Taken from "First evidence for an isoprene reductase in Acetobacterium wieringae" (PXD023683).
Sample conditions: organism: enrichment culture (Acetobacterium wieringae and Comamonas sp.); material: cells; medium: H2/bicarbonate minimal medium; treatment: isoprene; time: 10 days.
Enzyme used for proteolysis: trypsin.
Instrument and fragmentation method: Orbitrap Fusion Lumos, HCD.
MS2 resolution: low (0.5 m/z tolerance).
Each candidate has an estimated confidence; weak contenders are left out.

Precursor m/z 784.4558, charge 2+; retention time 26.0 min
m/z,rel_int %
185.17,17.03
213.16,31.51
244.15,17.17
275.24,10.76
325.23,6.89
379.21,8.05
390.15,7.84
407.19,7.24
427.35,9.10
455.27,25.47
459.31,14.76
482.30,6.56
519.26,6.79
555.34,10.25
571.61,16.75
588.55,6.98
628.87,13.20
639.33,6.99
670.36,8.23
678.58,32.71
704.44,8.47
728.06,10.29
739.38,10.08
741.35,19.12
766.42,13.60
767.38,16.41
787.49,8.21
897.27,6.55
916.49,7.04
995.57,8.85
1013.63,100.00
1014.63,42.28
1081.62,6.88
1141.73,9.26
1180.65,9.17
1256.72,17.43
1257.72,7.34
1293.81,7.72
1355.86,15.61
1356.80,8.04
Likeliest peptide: IVVDKPEAGAEALKK
ID confidence: confident, 99%
Calculated monoisotopic mass: 1566.8981 Da | Intensity explained: 75% | Bonds covered: 12 of 14 | Order taken from the database: A8-G9
Peak assignments: 185.17 (a2+) | 213.16 (b2+) | 275.24 (y2+) | 427.35 (b4+) | 455.27 (b9++) | 459.31 (y4+) | 555.34 (b5+) | 571.61 (y11++) | 588.55 (y5+) | 628.87 (y12++) | 678.58 (y13++) | 728.06 (y14++) | 787.49 (y8+) | 916.49 (y9+) | 995.57 (y10-H2O+) | 1013.63 (y10+) | 1014.63 (y10+ iso1) | 1081.62 (a11+) | 1141.73 (y11+) | 1180.65 (b12+) | 1256.72 (y12+) | 1257.72 (y12+ iso1) | 1293.81 (b13+) | 1355.86 (y13+) | 1356.80 (y13+ iso1)